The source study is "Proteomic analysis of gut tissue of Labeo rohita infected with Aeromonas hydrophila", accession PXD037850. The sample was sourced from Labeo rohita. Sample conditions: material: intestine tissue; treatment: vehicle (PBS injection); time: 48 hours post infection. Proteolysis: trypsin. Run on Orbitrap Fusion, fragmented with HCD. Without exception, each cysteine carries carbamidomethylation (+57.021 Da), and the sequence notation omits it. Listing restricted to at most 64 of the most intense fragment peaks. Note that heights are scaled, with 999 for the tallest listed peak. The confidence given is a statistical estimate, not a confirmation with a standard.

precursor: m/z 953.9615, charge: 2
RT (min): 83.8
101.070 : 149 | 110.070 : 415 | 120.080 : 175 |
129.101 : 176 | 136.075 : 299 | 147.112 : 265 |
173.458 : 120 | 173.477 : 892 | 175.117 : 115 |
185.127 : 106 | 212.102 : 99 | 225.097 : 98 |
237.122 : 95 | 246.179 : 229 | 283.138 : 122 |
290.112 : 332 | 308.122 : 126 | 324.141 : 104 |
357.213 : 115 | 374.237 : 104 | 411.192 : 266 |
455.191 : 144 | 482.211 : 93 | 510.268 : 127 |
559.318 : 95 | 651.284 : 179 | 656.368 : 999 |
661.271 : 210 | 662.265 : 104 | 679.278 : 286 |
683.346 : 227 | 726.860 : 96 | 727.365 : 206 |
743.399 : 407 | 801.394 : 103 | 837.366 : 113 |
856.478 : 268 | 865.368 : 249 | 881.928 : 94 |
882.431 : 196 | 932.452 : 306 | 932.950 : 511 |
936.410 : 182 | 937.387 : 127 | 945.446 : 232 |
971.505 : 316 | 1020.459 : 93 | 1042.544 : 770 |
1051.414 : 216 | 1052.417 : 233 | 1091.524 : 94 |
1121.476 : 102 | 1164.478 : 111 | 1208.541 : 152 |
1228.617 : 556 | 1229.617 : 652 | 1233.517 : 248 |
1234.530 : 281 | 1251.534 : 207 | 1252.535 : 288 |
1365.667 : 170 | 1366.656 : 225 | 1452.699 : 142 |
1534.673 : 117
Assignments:
Imm-Q: 101.070
Imm-H: 110.070
Imm-F: 120.080
y(1)-H2O: 129.101
Imm-Y: 136.075
y(1): 147.112
internal PGG: 212.102
internal SH: 225.097
y(2): 246.179
internal PGGA: 283.138
b(2)-H2O: 290.112
b(2): 308.122
internal HW: 324.141
y(3)-NH3: 357.213
y(3): 374.237
b(3): 455.191
internal SHWA: 482.211
y(6): 559.318
a(5): 651.284
y(7): 656.368
b(5)-H2O: 661.271
b(5): 679.278
y(13)(2+): 683.346
y(14)(2+): 726.860
y(8): 743.399
a(6): 837.366
y(9): 856.478
b(6): 865.368
y(16)(2+): 881.928
y(16)(2+) isotope: 882.431
b(7): 936.410
parent-NH3(2+): 945.446
y(10): 971.505
y(11): 1042.544
b(8): 1051.414
b(8) isotope: 1052.417
y(12): 1228.617
y(12) isotope: 1229.617
b(10)-H2O: 1233.517
b(10)-H2O isotope: 1234.530
b(10): 1251.534
b(10) isotope: 1252.535
y(13): 1365.667
y(14): 1452.699
Peptide matches:
- (carb)-TYFSHWADLSPGGAQVK - probable
Mods: carbamylation on the N-terminus | Formula: C87H123N23O26 | Calculated mass: 1905.9010 Da | Precursor error: +3.9 ppm | Bond coverage: 14 of 16 | Protein match: Hemoglobin subunit alpha (ROHU_017595, A0A498MPP4) | Location: 42-58 | Residues the ladder does not order: G12-A14